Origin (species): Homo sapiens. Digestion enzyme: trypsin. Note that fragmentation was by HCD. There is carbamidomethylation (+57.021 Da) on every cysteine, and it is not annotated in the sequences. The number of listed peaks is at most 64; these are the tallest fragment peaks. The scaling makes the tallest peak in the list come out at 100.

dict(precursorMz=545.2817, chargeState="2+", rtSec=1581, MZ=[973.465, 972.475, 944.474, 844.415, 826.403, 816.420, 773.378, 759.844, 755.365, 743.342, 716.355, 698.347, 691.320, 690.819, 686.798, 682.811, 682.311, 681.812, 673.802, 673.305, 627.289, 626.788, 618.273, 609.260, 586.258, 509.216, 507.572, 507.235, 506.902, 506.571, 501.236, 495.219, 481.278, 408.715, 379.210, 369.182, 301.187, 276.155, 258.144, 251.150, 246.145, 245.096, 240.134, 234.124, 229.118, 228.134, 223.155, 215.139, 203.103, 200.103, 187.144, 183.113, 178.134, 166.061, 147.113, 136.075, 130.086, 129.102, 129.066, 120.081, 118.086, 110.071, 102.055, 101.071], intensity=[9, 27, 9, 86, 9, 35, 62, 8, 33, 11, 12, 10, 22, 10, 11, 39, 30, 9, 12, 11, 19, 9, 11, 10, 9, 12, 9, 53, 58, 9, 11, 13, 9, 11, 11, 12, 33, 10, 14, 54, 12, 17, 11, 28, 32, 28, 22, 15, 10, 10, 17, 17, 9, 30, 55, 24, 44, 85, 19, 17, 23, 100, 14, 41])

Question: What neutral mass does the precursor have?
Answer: In daltons, 1088.549, from (m/z − 1.00728) × 2.

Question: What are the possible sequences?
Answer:
- EIRESTGAQV (confidence 99%)

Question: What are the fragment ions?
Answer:
101.07	Imm-Q
102.06	a1
118.09	y1
215.14	a2
228.13	y2-18
229.12	y2-17
246.15	y2
691.32	y7
698.35	b6-18
716.36	b6
755.37	b7-18
773.38	b7
816.42	a8
826.40	b8-18
844.42	b8
944.47	a9
972.48	b9

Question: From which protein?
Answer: Poly(rC)-binding protein 1 (PCBP1, Q15365), residues 122 to 131 (shared; other genes: 2).

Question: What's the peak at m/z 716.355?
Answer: The peak at m/z 716.355 comes from b6, that is, the first 6 residues (EIREST), charge 1+.

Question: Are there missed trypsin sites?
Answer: Yes; the enzyme missed 1, after R3.

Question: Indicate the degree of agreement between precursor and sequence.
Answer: The calculated m/z equals 545.2804; accordingly, the error equals +2.4 ppm.